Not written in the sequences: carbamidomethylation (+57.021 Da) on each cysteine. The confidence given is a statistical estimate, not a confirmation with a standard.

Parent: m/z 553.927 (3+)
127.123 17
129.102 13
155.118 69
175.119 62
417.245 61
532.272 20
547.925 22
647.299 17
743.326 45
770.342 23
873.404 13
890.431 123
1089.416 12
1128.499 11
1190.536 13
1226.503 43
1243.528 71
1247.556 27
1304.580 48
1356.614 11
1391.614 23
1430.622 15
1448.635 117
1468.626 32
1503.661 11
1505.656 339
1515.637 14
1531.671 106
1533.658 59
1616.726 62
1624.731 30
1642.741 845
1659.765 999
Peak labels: 127.123 = a1, 155.118 = b1, 175.119 = y1, 417.245 = y3, 532.272 = y4, 547.925 = prec-18^3+, 647.299 = y5, 743.326 = b16^2+, 770.342 = b10, 873.404 = y7-17, 890.431 = y7, 1128.499 = b13, 1190.536 = y11, 1226.503 = b14-17, 1243.528 = b14, 1247.556 = y12, 1304.580 = y13, 1356.614 = b15, 1391.614 = y14, 1430.622 = y15-18, 1448.635 = y15, 1468.626 = b16-17, 1505.656 = y16, 1659.765 = prec
Sequences that fit:
  (+26.02)-KGGSGGGGGESRDDIER	90%
PTMs: an acetaldehyde adduct on the N-terminus
Calculated monoisotopic mass: 1658.7608 Da
Intensity explained: 66%
Bonds covered: 12 of 16
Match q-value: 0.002
Taxon: Nitrososphaera viennensis
Neutral mass: 1658.759 Da

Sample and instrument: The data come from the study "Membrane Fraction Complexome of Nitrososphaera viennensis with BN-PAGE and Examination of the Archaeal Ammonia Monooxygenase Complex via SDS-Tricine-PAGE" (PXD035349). Sample origin: Nitrososphaera viennensis EN76. The sample: strain: EN76; material: membrane fraction; medium: freshwater medium with ammonium chloride and pyruvate; setting: continuous bioreactor culture; extract: n-dodecyl-beta-D-maltoside solubilised membrane proteins, gel bands. Proteins were digested with trypsin. MS/MS acquired on Q Exactive HF. Peaks come from MaxQuant's processed lists, in which most multiply charged fragments are given as 1+.